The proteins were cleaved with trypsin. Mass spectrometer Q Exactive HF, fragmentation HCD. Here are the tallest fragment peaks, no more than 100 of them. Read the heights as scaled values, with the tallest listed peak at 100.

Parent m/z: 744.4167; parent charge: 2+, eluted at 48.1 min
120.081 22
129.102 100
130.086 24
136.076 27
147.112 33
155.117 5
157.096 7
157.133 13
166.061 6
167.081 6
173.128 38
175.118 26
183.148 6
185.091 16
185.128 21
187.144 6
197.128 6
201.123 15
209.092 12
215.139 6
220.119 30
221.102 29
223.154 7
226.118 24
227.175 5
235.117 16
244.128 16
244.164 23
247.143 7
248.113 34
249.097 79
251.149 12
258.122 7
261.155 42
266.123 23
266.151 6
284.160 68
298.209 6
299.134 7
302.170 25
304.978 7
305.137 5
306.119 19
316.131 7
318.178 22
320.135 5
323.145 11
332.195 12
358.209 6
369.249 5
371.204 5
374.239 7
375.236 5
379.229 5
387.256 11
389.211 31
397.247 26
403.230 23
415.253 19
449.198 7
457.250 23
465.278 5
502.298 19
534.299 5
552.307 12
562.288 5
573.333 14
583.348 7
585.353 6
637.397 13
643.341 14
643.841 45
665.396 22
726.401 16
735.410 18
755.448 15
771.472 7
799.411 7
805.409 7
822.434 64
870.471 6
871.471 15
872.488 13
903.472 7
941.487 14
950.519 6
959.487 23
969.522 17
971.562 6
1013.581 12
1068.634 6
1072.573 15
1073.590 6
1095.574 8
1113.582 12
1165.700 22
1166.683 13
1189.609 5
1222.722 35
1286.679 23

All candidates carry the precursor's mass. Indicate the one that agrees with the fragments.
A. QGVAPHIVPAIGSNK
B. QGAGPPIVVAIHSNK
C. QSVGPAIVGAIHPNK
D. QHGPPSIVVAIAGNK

Select D (QHGPPSIVVAIAGNK). Count of matched b and y ions: 2 for A, 2 for B, 3 for C and 13 for D.

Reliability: confident
Annotation: {"129.102": "y1-18", "249.097": "b2-17", "261.155": "y2", "1222.722": "y13", "248.113": "b2-18", "147.112": "y1", "389.211": "y4", "397.247": "int PSIV", "130.086": "y1-17", "266.123": "b2", "318.178": "y3", "1165.700": "y12", "502.298": "y5", "306.119": "b3-17", "735.410": "prec-18(2+)", "969.522": "b10-17", "244.128": "y2-17", "573.333": "y6", "323.145": "b3", "771.472": "y8", "583.348": "y12(2+)", "799.411": "b8-17", "1068.634": "y11", "305.137": "b3-18", "371.204": "y4-18"}